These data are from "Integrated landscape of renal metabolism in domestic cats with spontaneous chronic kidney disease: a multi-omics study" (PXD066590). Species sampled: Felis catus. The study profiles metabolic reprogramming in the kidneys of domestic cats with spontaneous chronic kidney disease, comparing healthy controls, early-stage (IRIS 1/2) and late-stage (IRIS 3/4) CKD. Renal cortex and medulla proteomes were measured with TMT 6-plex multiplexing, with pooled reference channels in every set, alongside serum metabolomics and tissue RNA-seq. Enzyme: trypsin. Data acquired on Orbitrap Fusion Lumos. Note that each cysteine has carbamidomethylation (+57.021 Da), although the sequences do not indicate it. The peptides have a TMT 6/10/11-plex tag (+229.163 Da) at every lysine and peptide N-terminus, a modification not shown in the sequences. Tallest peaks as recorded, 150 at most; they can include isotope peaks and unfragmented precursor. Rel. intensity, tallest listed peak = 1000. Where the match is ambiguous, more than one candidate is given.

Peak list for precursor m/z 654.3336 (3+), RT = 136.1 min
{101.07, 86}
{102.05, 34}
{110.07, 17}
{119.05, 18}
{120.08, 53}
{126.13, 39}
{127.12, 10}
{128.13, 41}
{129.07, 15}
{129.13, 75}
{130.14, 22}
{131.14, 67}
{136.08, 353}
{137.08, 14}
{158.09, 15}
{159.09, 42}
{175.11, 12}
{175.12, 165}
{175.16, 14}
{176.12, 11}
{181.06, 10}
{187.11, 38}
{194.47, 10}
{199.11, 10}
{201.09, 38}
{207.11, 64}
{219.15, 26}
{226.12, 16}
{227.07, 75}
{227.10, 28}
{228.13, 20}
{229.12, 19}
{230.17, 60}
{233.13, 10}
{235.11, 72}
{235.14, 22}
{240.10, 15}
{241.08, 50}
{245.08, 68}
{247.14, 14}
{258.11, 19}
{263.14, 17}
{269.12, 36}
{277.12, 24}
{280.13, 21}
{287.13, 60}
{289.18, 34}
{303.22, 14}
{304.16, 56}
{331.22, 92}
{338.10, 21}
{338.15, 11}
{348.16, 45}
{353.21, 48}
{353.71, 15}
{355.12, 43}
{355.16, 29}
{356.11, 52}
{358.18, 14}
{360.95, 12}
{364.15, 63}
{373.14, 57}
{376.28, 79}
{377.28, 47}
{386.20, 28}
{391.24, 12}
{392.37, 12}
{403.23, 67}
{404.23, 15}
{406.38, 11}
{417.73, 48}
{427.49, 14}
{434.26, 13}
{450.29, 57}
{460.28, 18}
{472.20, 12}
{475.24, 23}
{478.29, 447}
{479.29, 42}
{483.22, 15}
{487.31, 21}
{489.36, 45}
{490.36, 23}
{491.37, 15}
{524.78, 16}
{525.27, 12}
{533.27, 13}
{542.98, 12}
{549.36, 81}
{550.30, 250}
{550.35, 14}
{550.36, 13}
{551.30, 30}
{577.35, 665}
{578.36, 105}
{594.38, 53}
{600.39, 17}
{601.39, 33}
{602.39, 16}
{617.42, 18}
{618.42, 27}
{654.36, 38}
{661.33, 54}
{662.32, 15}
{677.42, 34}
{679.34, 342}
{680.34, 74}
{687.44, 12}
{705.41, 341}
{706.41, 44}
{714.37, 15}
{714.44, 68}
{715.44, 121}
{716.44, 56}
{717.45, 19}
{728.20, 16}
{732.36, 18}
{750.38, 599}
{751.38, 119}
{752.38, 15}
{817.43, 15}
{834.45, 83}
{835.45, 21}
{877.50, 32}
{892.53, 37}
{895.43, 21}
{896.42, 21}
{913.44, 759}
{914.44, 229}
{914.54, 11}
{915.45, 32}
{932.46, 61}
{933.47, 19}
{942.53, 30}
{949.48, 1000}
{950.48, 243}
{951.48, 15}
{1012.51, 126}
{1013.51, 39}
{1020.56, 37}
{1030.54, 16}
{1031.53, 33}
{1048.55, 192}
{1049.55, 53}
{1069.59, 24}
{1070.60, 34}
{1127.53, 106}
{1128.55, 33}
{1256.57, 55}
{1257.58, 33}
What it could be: {"TFVQEDVYAEFVER": "99%"}
Mods: only the fixed ones
Formula: C87[13C]4H134N19[15N]O28
Mass error: +0.4 ppm
Species: Felis catus
Precursor neutral mass: 1959.979 Da
Order not shown by the fragments: none
Ions assigned: 949.48 (b6); 913.44 (y7); 577.35 (b3); 750.38 (y6); 478.29 (b2); 136.08 (immonium Y); 679.34 (y5); 705.41 (b4); 550.30 (y4); 950.48 (b6 iso1); 914.44 (y7 iso1); 1048.55 (b7); 175.12 (y1); 1012.51 (y8); 751.38 (y6 iso1); 1127.53 (y9); 578.36 (b3 iso1); 331.22 (b1); 101.07 (immonium Q); 834.45 (b5); 549.36 (a3); 227.07 (internal ED-H2O); 129.13 (reporter ion); 680.34 (y5 iso1); 235.11 (internal YA); 245.08 (internal ED); 131.14 (reporter ion); 403.23 (y3); 207.11 (internal YA-CO); 364.15 (internal YAE); 932.46 (b6-NH3); 230.17 (whole tag); 287.13 (y2-NH3); 450.29 (a2); 373.14 (internal QED); 304.16 (y2); 1256.57 (y10); 661.33 (y5-H2O); 120.08 (immonium F); 1049.55 (b7 iso1); 348.16 (internal AEF); 706.41 (b4 iso1); 355.12 (internal QED-H2O); 479.29 (b2 iso1); 128.13 (reporter ion); 1013.51 (y8 iso1); 126.13 (reporter ion); 201.09 (internal AE); 1020.56 (a7); 102.05 (immonium E); 677.42 (a4); 1128.55 (y9 iso1); 1031.53 (b7-NH3); 1257.58 (y10 iso1); 915.45 (y7 iso2); 551.30 (y4 iso1); 386.20 (y3-NH3); 219.15 (internal FV-CO); 277.12 (internal EF); 235.14 (internal VY-CO); 130.14 (reporter ion); 895.43 (y7-H2O); 896.42 (y7-NH3); 835.45 (b5 iso1); 228.13 (internal VQ); 258.11 (internal QE); 933.47 (b6-NH3 iso1); 229.12 (internal VE); 460.28 (b2-H2O); 732.36 (y6-H2O); 263.14 (internal VY); 1030.54 (b7-H2O); 752.38 (y6 iso2); 158.09 (y1-NH3); 240.10 (internal QE-H2O); 951.48 (b6 iso2); 817.43 (b5-NH3); 404.23 (y3 iso1); 303.22 (a1); 137.08 (immonium Y iso1); 247.14 (internal FV); 533.27 (y4-NH3); 550.36 (a3 iso1); 472.20 (internal VQED); 176.12 (y1 iso1); 127.12 (reporter ion)
Looks chimeric with: GISLNPEQWSQLK/3 at m/z 653.38, with 376.28 (y1); 487.31 (b3); 489.36 (y2); 600.39 (b4); 617.42 (y3); 714.44 (b5)